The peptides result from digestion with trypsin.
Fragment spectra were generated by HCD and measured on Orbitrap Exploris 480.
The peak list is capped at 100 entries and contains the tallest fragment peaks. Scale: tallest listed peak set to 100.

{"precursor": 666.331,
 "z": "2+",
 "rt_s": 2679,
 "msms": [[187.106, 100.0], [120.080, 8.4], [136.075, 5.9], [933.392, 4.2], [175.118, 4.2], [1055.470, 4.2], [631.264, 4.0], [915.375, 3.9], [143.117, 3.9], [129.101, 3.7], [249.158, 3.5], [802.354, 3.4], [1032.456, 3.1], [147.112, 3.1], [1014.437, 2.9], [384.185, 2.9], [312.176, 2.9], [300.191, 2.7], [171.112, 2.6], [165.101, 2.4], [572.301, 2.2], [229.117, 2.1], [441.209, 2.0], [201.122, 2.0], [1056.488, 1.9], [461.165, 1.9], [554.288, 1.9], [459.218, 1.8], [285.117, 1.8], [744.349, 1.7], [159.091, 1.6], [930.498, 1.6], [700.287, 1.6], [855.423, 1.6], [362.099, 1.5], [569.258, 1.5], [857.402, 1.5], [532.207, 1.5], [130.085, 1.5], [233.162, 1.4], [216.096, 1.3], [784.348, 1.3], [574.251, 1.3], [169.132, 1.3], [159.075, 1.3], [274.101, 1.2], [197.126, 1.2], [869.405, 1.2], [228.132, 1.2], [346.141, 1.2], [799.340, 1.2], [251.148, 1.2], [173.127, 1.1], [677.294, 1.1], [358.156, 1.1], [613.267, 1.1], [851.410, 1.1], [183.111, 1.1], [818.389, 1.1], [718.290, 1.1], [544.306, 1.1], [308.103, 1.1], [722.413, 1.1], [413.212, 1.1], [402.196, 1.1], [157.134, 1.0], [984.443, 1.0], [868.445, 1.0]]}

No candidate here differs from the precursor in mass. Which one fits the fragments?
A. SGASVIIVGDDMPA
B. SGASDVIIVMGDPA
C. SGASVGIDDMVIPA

Option C: SGASVGIDDMVIPA.

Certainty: very strong
Assigned peaks: {"y2": 187.106, "b10": 933.392, "b10-H2O": 915.375, "GI-CO internal": 143.117, "b9": 802.354, "b11": 1032.456, "b5-H2O": 384.185, "y3": 300.191, "GI internal": 171.112, "b7": 572.301, "ID internal": 229.117, "b6-H2O": 441.209, "ID-CO internal": 201.122, "DDMV internal": 461.165, "b7-H2O": 554.288, "b6": 459.218, "b4-H2O": 285.117, "y8-H2O": 855.423, "DDM internal": 362.099, "b3": 216.096, "b9-H2O": 784.348, "AS internal": 159.075, "DMV internal": 346.141, "a7": 544.306, "b5": 402.196}